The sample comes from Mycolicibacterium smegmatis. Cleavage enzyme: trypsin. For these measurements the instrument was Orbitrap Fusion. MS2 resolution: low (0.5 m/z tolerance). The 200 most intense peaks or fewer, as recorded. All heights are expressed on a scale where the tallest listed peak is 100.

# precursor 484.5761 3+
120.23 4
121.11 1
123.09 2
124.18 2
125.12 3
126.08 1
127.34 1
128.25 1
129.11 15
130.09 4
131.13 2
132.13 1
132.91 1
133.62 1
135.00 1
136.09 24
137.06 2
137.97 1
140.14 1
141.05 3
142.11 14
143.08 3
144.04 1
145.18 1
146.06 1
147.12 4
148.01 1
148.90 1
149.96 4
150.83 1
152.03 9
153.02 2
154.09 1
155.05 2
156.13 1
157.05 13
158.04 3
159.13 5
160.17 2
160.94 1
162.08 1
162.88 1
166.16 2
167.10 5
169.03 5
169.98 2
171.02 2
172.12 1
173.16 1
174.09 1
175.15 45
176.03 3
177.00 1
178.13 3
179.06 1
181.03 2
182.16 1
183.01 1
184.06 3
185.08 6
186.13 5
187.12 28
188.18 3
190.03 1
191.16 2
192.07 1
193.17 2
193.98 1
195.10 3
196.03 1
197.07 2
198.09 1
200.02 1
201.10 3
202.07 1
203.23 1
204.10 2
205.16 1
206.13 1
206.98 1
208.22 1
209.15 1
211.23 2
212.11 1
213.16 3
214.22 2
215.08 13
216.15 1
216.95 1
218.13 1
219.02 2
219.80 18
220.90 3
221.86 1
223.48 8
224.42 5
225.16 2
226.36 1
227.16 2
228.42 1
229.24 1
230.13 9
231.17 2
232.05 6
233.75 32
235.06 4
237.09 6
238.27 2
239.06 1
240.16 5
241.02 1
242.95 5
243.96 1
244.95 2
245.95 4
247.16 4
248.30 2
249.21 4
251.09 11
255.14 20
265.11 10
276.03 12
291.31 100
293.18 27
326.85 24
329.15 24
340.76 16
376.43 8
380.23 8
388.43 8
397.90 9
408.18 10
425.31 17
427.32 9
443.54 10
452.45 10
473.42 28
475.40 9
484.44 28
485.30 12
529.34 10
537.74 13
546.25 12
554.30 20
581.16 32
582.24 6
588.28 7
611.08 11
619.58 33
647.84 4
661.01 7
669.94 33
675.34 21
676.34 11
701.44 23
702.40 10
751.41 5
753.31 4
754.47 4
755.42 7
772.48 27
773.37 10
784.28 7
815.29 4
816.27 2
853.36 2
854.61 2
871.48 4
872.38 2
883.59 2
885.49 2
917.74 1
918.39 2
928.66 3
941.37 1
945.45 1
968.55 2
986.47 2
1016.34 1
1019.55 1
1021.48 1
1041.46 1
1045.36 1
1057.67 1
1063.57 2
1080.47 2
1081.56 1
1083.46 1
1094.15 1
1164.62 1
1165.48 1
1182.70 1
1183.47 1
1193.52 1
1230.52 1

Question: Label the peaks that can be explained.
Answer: 175.15 [y1]; 425.31 [y3]; 213.16 [y3(2+)]; 554.30 [y4]; 701.44 [y5]; 772.48 [y6]; 871.48 [y7]; 619.58 [y10(2+)]; 329.15 [b3]; 233.75 [b4(2+)]; 581.16 [b5]; 340.76 [b6(2+)]; 751.41 [b7]; 157.05 [y1-18]; 755.42 [y6-17]; 129.11 [a1]; 291.31 [b5(2+) or y7(3+)]; 120.23 [immonium F]; 582.24 [b5 iso1]; 702.40 [y5 iso1]; 773.37 [y6 iso1]; 872.38 [y7 iso1]

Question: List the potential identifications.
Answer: RGDHDVAFEHLR
Probability: 99%

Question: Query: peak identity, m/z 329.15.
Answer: Ion: b3. m/z: 329.15. Corresponds to the first 3 residues (RGD), charge 1+.

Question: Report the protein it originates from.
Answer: Tetratricopeptide TPR_2 (MSMEI_3492, I7FER1), residues 450 to 461; it is shared, with other genes numbering 1.